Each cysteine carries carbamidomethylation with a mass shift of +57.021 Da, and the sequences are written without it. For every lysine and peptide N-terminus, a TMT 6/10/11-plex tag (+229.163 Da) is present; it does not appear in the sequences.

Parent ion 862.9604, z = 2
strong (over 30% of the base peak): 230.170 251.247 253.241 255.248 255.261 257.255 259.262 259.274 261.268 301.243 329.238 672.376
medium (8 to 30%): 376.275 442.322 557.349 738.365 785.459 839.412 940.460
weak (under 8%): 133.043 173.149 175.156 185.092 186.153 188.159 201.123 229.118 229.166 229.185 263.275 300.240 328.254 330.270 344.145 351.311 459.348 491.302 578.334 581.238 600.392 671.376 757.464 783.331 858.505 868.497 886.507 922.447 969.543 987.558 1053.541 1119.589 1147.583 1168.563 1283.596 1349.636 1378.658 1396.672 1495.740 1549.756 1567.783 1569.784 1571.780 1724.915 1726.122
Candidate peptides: {"VLDDITTCSDK": "99%"}
Formula: C67[13C]8H127N15[15N]2O26S | Precursor error: -0.3 ppm | Explained intensity: 47% | Backbone bonds with an ion: 10 of 10 | Protein: Transmembrane protein 59 (MGAL_10B009662, A0A8B6BZN7) | Species: Mytilus galloprovincialis | Measured neutral mass: 1723.906 Da
Peak identities: 133.043: immonium C(cam) | 230.170: whole tag | 301.243: a1 | 329.238: b1 | 344.145: internal LDD | 376.275: y1 | 442.322: b2 | 491.302: y2 | 557.349: b3 | 578.334: y3 | 672.376: b4 | 738.365: y4 | 757.464: a5 | 785.459: b5 | 839.412: y5 | 868.497: b6-H2O | 886.507: b6 | 922.447: y6-H2O | 940.460: y6 | 969.543: b7-H2O | 987.558: b7 | 1053.541: y7 | 1119.589: a8 | 1147.583: b8 | 1168.563: y8 | 1283.596: y9 | 1349.636: b10 | 1378.658: y10-H2O | 1396.672: y10 | 1724.915: prec

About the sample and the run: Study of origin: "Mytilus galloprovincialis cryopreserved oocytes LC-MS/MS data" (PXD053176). This sample is of Mytilus galloprovincialis origin. Conditions of this sample: material: oocytes; multiplexed conditions: seawater control, DMSO 1.5 M, ethylene glycol 1.5 M, each cryoprotectant with flash freezing or monitored slow freezing; fraction: 3. The protein sample was treated with trypsin for digestion. The mass spectrometer was LTQ Orbitrap Elite.